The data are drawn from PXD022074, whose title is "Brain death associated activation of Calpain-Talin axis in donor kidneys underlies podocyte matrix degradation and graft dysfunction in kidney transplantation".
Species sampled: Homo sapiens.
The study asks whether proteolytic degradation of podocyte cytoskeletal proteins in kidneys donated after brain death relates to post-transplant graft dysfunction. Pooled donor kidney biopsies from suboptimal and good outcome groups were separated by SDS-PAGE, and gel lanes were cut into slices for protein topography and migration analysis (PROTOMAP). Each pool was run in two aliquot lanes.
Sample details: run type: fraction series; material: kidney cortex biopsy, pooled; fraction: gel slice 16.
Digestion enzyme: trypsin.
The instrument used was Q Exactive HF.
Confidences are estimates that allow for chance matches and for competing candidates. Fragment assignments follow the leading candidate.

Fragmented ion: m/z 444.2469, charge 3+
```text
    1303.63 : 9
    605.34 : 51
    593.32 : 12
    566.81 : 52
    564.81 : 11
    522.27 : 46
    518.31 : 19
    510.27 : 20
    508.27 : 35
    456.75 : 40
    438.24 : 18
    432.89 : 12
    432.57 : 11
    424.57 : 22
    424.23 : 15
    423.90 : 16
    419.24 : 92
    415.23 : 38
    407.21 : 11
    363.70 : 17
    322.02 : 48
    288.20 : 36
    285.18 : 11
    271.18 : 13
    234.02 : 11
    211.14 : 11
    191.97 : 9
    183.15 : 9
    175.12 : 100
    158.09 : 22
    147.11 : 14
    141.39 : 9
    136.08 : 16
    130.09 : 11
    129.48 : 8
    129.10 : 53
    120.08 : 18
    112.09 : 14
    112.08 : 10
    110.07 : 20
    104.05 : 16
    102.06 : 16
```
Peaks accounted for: 175.12 = y1; 288.20 = y2; 419.24 = y3; 518.31 = y4; 605.34 = y5; 363.70 = b5(2+); 407.21 = b6(2+); 456.75 = b7(2+); 522.27 = b8(2+); 158.09 = y1-NH3; 271.18 = y2-NH3; 438.24 = precursor-H2O(3+); 104.05 = immonium M; 112.09 = immonium R-NH3
Putative peptide: [Acetyl]-ILDRWSVMIR
Match confidence: fairly confident
Modifications: acetylation on the N-terminus; Calculated monoisotopic mass: 1329.7227 Da; Share of listed intensity explained: 48%; Cleavages seen: 5 of 9; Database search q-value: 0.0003; Protein: Diacylglycerol kinase kappa (DGKK, Q5KSL6); Position in protein: 612-621; Measured neutral mass: 1329.719 Da; Order not shown by the fragments: I1-W5